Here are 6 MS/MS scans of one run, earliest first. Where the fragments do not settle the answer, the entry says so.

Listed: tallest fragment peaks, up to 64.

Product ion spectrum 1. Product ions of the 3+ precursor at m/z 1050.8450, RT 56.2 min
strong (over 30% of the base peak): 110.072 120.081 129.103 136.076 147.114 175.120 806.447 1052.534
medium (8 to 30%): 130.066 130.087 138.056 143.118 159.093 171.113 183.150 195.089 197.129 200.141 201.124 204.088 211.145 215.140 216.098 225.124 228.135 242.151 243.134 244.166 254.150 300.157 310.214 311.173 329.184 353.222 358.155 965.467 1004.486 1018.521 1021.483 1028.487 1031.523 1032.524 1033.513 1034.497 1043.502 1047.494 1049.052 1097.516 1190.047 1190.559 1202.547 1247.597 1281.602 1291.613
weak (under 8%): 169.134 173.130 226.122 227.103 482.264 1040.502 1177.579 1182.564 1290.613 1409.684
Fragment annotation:
147.114: y1+
482.264: y4+
806.447: y7+
1018.521: y9+
1004.486: y18++
1097.516: y20++
1190.559: y22++
1290.613: y24++
171.113: b2+
242.151: b3+
329.184: b4+
129.103: y1-H2O+
130.087: y1-NH3+
200.141: y2-H2O+
201.124: y2-NH3+
1281.602: y24-H2O++
311.173: b4-H2O+
143.118: a2+
216.098: int(GAS)
300.157: int(IAN(deam))
110.072: Imm-H
120.081: Imm-F
136.076: Imm-Y
Top candidate: LGASLESIAN(deam)GEPLEDFGHGHPDPNLTYAK 0.65; else LGASLESIANGEPLEDFGHGHPDPNLTYAK isolated at M+1 0.25

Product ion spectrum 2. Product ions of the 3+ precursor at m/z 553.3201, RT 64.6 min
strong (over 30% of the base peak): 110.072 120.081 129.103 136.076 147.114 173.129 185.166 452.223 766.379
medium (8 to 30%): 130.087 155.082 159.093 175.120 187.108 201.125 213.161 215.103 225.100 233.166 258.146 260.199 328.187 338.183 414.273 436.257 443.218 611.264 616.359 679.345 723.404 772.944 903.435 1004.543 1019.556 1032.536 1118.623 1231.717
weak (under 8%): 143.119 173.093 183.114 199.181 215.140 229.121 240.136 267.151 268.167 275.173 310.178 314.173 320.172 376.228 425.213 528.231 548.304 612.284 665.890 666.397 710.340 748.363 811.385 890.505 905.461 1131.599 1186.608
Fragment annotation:
147.114: y1+
260.199: y2+
414.273: y4+
1019.556: y9+
1118.623: y10+
1231.717: y11+
616.359: y11++
665.890: y12++
723.404: y13++
772.944: y14++
213.161: b2+
328.187: b3+
1032.536: b9+
129.103: y1-H2O+
130.087: y1-NH3+
310.178: b3-H2O+
185.166: a2+
1004.543: a9+
268.167: int(PGI)
314.173: int(VDV)
666.397: y12++ 13C
Top candidate: IVDVLVEQNIVPGIK, carrying a sodium ion in place of a proton (+21.982 Da) at an undetermined site 0.90

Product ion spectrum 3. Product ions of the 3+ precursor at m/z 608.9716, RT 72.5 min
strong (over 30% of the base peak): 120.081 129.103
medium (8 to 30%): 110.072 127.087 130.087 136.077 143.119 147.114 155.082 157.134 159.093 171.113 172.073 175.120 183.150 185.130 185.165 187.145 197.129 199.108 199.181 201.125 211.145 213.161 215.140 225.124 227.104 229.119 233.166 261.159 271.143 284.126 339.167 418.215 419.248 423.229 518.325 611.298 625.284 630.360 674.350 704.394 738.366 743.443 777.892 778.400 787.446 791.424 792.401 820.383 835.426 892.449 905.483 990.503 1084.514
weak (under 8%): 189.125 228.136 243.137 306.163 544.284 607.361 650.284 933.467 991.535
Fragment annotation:
147.114: y1+
423.229: y3+
625.284: y5+
738.366: y6+
835.426: y7+
418.215: y7++
892.449: y8+
777.892: y14++
172.073: b2+
271.143: b3+
650.284: b6+
820.383: b8+
933.467: b9+
990.503: b10+
129.103: y1-H2O+
130.087: y1-NH3+
228.136: int(GLG)
120.081: Imm-F
778.400: y14++ 13C
Top candidate: NGVEEVLGLGPLSDFEK + a sodium ion in place of a proton (+21.982 Da) (site open) 0.90

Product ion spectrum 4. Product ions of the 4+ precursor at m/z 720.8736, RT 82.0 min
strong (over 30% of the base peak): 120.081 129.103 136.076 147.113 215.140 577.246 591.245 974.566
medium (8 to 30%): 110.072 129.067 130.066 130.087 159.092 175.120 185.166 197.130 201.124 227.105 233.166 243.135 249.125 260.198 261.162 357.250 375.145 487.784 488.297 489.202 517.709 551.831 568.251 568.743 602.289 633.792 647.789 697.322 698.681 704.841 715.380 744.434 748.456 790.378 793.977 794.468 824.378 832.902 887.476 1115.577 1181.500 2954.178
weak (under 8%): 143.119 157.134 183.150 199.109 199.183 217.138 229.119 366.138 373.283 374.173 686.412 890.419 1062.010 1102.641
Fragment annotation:
147.113: y1+
260.198: y2+
373.283: y3+
748.456: y6+
974.566: y8+
487.784: y8++
1102.641: y9+
551.831: y9++
744.434: y14++
793.977: y15++
243.135: b2+
1181.500: b11+
129.103: y1-H2O+
130.087: y1-NH3+
215.140: a2+
374.173: int(PEF)
602.289: int(PEFID)
120.081: Imm-F
Top candidate: ELAAQPDVDGFLVGGASLKPEFIDIIK with a calcium ion in place of two protons (+37.947 Da); the site is not settled 0.40

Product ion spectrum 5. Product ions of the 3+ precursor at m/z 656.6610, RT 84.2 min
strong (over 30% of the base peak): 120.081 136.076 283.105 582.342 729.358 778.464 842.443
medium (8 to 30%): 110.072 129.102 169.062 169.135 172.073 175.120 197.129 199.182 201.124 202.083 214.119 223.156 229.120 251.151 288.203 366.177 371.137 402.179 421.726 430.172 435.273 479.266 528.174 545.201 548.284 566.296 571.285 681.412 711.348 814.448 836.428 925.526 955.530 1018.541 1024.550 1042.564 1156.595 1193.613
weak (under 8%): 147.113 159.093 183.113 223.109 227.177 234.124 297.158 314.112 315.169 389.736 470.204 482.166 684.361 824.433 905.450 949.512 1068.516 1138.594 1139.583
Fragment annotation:
175.120: y1+
288.203: y2+
435.273: y3+
582.342: y4+
681.412: y5+
778.464: y6+
389.736: y6++
925.526: y7+
1193.613: y10+
169.062: b2-H2O+
283.105: b3-H2O+
430.172: b4-H2O+
545.201: b5-H2O+
120.081: Imm-F
Top candidate: EGNFDLVGNN(-nh3)FPVFFIR 0.35; else EGNFDLVGN(-nh3)NFPVFFIR 0.35

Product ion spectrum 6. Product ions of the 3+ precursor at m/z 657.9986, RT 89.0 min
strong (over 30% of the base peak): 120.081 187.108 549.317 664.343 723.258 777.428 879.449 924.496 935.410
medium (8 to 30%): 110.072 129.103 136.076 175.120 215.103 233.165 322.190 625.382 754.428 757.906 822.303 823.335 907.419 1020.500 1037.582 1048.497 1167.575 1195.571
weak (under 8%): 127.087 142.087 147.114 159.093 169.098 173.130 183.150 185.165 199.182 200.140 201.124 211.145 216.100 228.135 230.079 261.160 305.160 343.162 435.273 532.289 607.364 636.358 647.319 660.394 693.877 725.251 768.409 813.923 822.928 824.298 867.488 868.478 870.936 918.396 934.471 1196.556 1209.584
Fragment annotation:
175.120: y1+
322.190: y2+
435.273: y3+
549.317: y4+
664.343: y5+
777.428: y6+
924.496: y7+
1037.582: y8+
693.877: y11++
757.906: y12++
879.449: y14++
215.103: b2+
723.258: b6+
935.410: b8+
1048.497: b9+
1195.571: b10+
305.160: y2-NH3+
532.289: y4-NH3+
647.319: y5-NH3+
870.936: y14-NH3++
187.108: a2+
907.419: a8+
1020.500: a9+
1167.575: a10+
200.140: int(NI-CO)
228.135: int(NI)
230.079: int(DN)
233.165: int(LF-CO)
261.160: int(LF)
343.162: int(VNE)
120.081: Imm-F
Top candidate: DVNEQDVLLFIDNIFR + a sodium ion in place of a proton (+21.982 Da) (site open) 0.90

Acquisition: Enzyme: trypsin. Fragmentation by HCD.